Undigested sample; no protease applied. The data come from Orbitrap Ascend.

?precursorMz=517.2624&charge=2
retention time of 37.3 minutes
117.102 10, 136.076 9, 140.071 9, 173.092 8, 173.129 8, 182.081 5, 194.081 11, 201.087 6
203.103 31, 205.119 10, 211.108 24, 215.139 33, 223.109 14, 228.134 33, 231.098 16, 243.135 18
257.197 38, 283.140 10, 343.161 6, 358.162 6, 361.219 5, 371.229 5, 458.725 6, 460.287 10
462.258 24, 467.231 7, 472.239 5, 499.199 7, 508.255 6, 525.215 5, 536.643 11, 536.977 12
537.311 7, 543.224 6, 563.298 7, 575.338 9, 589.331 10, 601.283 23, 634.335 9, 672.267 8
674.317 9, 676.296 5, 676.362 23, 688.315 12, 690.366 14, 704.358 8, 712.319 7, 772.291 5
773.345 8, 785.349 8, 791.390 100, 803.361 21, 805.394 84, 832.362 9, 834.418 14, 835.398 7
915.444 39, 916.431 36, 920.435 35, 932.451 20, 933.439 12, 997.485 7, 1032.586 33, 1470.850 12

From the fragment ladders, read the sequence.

Precursor m/z = 517.2624, charge = 2+, neutral mass = 1032.510 Da.

y ladder, read from the C-terminal end, beginning with water plus a proton (19.018):
y2 205.119: +186.101 = a gap consistent with S + V
y3 361.219: +156.100 = R
y4 460.287: +99.068 = V
y5 589.331: +129.044 = E
y6 676.362: +87.031 = S
y7 791.390: +115.028 = D
y8 920.435: +129.045 = E
Last y ion to whole peptide (MH+): 113.08 = L/I

b ladder (N-terminus first), start = proton (1.007):
b2 243.135: +242.128 = a gap consistent with E + L/I, or K + N
b3 358.162: +115.027 = D
b? 916.431: +558.269 = an unread stretch
From the end of the b ladder to the whole peptide (MH+, less water): 99.08 = V

b 916.431 plus y 205.119 differs from the neutral mass plus two protons by 87.03 = S

Match = LEDSEVRSV, mass (calc.) = 1032.509 Da. Telling L from I takes more than these masses.

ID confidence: 99%
Ion assignments:
205.119: y2
361.219: y3
460.287: y4
589.331: y5
676.362: y6
791.390: y7
920.435: y8
243.135: b2
358.162: b3
916.431: b8
458.725: b8²⁺
215.139: a2
508.255: precursor-H2O²⁺